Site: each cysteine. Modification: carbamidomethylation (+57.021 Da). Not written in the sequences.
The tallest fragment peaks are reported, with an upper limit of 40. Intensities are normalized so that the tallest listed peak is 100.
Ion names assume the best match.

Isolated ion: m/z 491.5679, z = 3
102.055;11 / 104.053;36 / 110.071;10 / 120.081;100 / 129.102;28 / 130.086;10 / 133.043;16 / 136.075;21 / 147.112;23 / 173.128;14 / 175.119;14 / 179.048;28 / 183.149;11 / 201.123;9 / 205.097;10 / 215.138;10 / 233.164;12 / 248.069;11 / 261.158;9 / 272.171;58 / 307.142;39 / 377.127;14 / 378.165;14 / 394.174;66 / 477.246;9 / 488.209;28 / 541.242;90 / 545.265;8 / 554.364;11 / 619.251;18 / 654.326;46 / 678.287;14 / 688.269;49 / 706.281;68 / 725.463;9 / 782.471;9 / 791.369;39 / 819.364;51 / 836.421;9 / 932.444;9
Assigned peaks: 102.055 is E immonium, 104.053 is M immonium, 120.081 is F immonium, 129.102 is y1-H2O, 130.086 is y1-NH3, 133.043 is C(cam) immonium, 147.112 is y1, 173.128 is SL-CO internal, 201.123 is SL internal, 233.164 is LF-CO internal, 248.069 is SC internal, 261.158 is LF internal, 307.142 is y2, 394.174 is y3, 488.209 is b4, 541.242 is y4, 619.251 is b5, 654.326 is y5, 678.287 is a6, 688.269 is b6-H2O, 706.281 is b6, 791.369 is a7, 819.364 is b7, 932.444 is b8
Proposed peptide: SRDEMSLLFSCK
Est. probability: 0.99
Other candidates: n/a
Calculated mass: 1471.6799 Da
Precursor mass error: +1.3 ppm
Backbone bonds with an ion: 8 of 11
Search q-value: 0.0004
Observed mass: 1471.682 Da

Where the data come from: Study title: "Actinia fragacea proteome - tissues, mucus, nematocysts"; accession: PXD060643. Derived from Actinia fragacea. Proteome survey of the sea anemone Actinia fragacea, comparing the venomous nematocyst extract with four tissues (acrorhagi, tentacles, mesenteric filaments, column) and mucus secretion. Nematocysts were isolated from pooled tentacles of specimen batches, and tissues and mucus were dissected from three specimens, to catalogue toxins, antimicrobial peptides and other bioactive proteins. The proteins had been digested by trypsin. Data acquired on Q Exactive HF.